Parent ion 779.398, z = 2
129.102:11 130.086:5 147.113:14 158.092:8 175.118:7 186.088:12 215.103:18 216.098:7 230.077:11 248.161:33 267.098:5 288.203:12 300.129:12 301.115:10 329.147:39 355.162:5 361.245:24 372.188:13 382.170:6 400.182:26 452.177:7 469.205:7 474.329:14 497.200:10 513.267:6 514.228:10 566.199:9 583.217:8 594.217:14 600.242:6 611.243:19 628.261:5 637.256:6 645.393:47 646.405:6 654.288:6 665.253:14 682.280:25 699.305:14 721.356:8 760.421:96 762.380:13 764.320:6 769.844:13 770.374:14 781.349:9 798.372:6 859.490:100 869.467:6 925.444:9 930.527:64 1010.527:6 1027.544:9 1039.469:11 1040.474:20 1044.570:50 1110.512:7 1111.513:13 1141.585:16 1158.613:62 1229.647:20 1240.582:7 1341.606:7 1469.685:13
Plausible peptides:
* VDNANNAVDGNLLTK (confident)
Modified residues: none
Molecular formula: C64H108N20O25
Monoisotopic mass: 1556.7794 Da
Intensity explained: 75%
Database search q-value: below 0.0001
From protein: Ig-like domain-containing protein (Celly_3260, F0RF61)
Location: 41-55
Organism: Cellulophaga lytica
Observed mass: 1556.781 Da
Order taken from the database: V1-D2, G10-N11
Ion assignments: 147.113: y(1), 248.161: y(2), 361.245: y(3), 474.329: y(4), 645.393: y(6), 760.421: y(7), 859.490: y(8), 930.527: y(9), 1044.570: y(10), 1158.613: y(11), 1229.647: y(12), 215.103: b(2), 329.147: b(3), 400.182: b(4), 514.228: b(5), 699.305: b(7), 798.372: b(8), 129.102: y(1)-H2O, 130.086: y(1)-NH3, 1027.544: y(10)-NH3, 1141.585: y(11)-NH3, 721.356: y(14)-NH3(2+), 382.170: b(4)-H2O, 497.200: b(5)-NH3, 611.243: b(6)-NH3, 682.280: b(7)-NH3, 781.349: b(8)-NH3, 372.188: a(4), 158.092: internal-NA-CO, 186.088: internal-NA, 230.077: internal-DN, 300.129: internal-NAN, 301.115: internal-DNA

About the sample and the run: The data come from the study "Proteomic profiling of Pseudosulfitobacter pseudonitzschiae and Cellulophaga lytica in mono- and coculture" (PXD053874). Species in the dataset: Cellulophaga lytica and Pseudosulfitobacter pseudonitzschiae. Recorded for this sample: material: cells from agar colonies; medium: RMAR agar (1.2% agar). Digestion was done with trypsin. Fragment spectra were generated by HCD and measured on Orbitrap Exploris 480.